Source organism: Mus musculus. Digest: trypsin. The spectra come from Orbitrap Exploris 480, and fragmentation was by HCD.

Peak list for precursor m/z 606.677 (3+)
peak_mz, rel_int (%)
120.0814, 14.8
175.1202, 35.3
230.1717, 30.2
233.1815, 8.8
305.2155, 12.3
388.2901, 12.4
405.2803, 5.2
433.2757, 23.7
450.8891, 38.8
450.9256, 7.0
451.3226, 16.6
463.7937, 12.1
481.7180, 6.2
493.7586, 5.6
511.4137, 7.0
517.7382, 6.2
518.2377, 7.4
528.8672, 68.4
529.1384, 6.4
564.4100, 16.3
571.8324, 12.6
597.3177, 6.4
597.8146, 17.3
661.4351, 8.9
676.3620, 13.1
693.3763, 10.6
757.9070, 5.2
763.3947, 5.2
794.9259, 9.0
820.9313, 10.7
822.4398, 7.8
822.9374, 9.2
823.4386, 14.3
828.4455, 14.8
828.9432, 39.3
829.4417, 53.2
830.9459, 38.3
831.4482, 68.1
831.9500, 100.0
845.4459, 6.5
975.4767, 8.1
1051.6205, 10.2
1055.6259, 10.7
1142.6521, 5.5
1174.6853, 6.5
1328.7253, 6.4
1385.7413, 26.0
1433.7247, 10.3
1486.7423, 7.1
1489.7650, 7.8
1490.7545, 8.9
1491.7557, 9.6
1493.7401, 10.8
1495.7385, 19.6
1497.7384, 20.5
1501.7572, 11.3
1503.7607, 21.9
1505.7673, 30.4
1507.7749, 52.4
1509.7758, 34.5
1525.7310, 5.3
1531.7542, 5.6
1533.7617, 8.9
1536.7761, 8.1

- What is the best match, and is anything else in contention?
  [+304.2071]-QGGESETFAK[+304.2071]R
Confidence in the match: 0.99

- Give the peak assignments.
  120.0814 imm. F
175.1202 y1
305.2155 cleaved tag
405.2803 a1
433.2757 b1
463.7937 y5²⁺
571.8324 y7²⁺
661.4351 y3-NH3
676.3620 b4
693.3763 y10²⁺
763.3947 b5
975.4767 b7-H2O
1055.6259 y6
1142.6521 y7
1328.7253 y9
1385.7413 y10

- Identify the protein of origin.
  Mothers against decapentaplegic homolog 4 (Smad4, P97471), residues 28 to 38.

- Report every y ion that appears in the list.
  y1, y5, y6, y7, y9 and y10.

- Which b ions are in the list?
  b1, b4 and b5.